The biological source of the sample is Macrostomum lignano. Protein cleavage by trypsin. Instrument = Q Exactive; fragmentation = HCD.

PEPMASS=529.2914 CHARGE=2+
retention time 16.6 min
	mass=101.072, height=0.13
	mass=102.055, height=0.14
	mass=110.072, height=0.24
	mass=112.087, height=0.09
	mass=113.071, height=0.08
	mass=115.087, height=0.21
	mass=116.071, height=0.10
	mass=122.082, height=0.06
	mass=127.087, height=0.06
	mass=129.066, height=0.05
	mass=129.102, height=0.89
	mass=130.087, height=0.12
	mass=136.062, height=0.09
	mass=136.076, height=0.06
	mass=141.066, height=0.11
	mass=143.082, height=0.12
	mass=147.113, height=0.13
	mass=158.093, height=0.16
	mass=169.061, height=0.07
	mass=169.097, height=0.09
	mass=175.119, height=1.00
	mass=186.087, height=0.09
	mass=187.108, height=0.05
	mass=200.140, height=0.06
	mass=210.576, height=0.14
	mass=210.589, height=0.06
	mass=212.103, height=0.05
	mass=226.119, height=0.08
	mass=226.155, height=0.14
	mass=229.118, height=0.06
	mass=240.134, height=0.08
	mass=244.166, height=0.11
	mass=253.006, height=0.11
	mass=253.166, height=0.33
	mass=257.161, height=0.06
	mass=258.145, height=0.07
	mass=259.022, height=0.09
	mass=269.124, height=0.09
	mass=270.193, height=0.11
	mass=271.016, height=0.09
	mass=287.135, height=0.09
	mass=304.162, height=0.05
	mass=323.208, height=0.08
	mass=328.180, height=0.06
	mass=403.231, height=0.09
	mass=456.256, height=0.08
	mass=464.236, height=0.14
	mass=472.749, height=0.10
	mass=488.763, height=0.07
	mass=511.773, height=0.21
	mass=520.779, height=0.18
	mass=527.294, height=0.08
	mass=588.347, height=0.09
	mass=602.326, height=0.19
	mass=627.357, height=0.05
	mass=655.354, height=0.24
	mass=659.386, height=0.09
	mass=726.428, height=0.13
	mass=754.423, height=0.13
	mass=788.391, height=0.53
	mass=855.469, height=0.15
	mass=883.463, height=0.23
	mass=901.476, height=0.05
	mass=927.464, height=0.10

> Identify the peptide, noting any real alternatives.
LRGEAQVER, probability 99%

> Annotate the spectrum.
101.072 = immonium Q, 102.055 = immonium E, 112.087 = immonium R-NH3, 158.093 = y1-NH3, 175.119 = y1, 229.118 = internal-VE, 253.166 = b2-NH3, 270.193 = b2, 287.135 = y2-NH3, 304.162 = y2, 328.180 = b6^2+, 403.231 = y3, 456.256 = b4, 464.236 = y8-NH3^2+, 472.749 = y8^2+, 520.779 = p-NH3^2+, 527.294 = b5, 602.326 = y5, 627.357 = a6, 655.354 = b6, 726.428 = a7, 754.423 = b7, 788.391 = y7, 855.469 = a8, 883.463 = b8, 927.464 = y8-NH3

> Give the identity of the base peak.
m/z: 175.119 | Ion: y1 | Description: the last residue (R), charge 1+

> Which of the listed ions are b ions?
b2, b4, b5, b6, b7 and b8.

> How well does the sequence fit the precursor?
Using the theoretical m/z of 529.2911, one obtains an error of +0.6 ppm.